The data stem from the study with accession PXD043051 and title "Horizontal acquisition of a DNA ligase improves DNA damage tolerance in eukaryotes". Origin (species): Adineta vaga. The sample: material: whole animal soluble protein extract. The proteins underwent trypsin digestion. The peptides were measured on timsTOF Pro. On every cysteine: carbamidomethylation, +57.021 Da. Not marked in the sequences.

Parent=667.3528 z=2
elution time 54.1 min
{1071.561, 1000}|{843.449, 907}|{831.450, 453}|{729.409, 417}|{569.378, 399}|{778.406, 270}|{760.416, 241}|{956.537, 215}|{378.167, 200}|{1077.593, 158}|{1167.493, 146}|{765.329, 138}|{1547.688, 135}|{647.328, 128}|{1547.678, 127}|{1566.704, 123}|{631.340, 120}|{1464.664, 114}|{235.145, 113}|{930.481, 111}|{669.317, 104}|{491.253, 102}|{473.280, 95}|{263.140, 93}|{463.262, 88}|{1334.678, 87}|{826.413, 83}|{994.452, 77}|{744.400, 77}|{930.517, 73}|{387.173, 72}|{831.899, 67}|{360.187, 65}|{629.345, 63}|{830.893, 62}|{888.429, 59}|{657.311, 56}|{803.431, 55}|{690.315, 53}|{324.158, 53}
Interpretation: YVDINCPLIAR, 99%
Modifications: only the fixed ones
Theoretical neutral mass: 1332.6860 Da
Precursor mass error: +3.8 ppm
Intensity explained: 51%
Backbone bonds with an ion: 5 of 10
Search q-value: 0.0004
From protein: Uncharacterized protein (XAT740_LOCUS48322, A0A816BA48)
Observed mass: 1332.691 Da
Explained peaks:
mz,ion
235.15,a2
263.14,b2
378.17,b3
491.25,b4
569.38,y5
729.41,y6
765.33,b6
843.45,y7
956.54,y8
1071.56,y9